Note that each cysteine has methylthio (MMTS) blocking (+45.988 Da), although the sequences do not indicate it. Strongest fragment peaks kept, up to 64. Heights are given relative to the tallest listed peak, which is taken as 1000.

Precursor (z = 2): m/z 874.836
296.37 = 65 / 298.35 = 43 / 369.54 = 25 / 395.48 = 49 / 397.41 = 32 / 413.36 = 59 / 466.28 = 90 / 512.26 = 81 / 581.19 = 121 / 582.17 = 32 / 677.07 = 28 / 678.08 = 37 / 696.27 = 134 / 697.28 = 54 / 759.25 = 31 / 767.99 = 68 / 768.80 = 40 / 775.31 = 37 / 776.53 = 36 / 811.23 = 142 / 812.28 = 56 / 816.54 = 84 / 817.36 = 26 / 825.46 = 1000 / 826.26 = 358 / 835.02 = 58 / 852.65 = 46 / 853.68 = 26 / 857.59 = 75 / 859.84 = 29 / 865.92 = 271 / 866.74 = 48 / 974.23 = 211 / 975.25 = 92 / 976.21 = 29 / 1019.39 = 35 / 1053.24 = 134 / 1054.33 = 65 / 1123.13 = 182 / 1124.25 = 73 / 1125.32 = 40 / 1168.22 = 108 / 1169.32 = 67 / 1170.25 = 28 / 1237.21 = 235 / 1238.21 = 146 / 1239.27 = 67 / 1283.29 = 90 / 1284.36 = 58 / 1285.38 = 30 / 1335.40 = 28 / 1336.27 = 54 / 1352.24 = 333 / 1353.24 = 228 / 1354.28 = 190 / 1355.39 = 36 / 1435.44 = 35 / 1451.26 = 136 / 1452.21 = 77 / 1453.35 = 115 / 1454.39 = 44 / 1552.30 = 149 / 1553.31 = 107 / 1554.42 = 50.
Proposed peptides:
1) VPTVDNCYDDDAVCK (firm)
Chemical formula: C70H109N17O27S4 | Calculated monoisotopic mass: 1747.6562 Da | Share of listed intensity explained: 73% | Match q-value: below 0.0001 | Source protein: NADH dehydrogenase [ubiquinone] 1 beta subcomplex subunit 10 (BEMITA_LOCUS7303, A0A9P0ABR3) | Position in protein: 51-65 | Measured neutral mass: 1747.657 Da | Order not fixed by the main ion series: A12-V13, C14-K15
Peak labels:
296.37 = 65 (?) / 298.35 = 43 (?) / 369.54 = 25 (?) / 395.48 = 49 (?) / 397.41 = 32 (?) / 413.36 = 59 (?) / 466.28 = 90 (y4) / 512.26 = 81 (b5) / 581.19 = 121 (y5) / 582.17 = 32 (y5 iso1) / 677.07 = 28 (?) / 678.08 = 37 (y6-H2O) / 696.27 = 134 (y6) / 697.28 = 54 (y6 iso1) / 759.25 = 31 (?) / 767.99 = 68 (?) / 768.80 = 40 (?) / 775.31 = 37 (b7) / 776.53 = 36 (?) / 811.23 = 142 (y7) / 812.28 = 56 (y7 iso1) / 816.54 = 84 (?) / 817.36 = 26 (?) / 825.46 = 1000 (y14++) / 826.26 = 358 (?) / 835.02 = 58 (?) / 852.65 = 46 (?) / 853.68 = 26 (?) / 857.59 = 75 (?) / 859.84 = 29 (?) / 865.92 = 271 (parent-H2O++) / 866.74 = 48 (?) / 974.23 = 211 (y8) / 975.25 = 92 (y8 iso1) / 976.21 = 29 (?) / 1019.39 = 35 (?) / 1053.24 = 134 (b9) / 1054.33 = 65 (b9 iso1) / 1123.13 = 182 (y9) / 1124.25 = 73 (y9 iso1) / 1125.32 = 40 (?) / 1168.22 = 108 (b10) / 1169.32 = 67 (b10 iso1) / 1170.25 = 28 (?) / 1237.21 = 235 (y10) / 1238.21 = 146 (y10 iso1) / 1239.27 = 67 (?) / 1283.29 = 90 (b11) / 1284.36 = 58 (b11 iso1) / 1285.38 = 30 (?) / 1335.40 = 28 (?) / 1336.27 = 54 (b12-H2O) / 1352.24 = 333 (y11) / 1353.24 = 228 (y11 iso1) / 1354.28 = 190 (?) / 1355.39 = 36 (?) / 1435.44 = 35 (b13-H2O) / 1451.26 = 136 (y12) / 1452.21 = 77 (y12 iso1) / 1453.35 = 115 (b13) / 1454.39 = 44 (b13 iso1) / 1552.30 = 149 (y13) / 1553.31 = 107 (y13 iso1) / 1554.42 = 50 (?).

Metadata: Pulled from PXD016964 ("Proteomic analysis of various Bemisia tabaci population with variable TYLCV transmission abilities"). The origin of the sample is Bemisia tabaci. The protein sample was treated with trypsin for digestion. The instrument was LTQ Orbitrap Velos. MS2 resolution: low (0.5 m/z tolerance).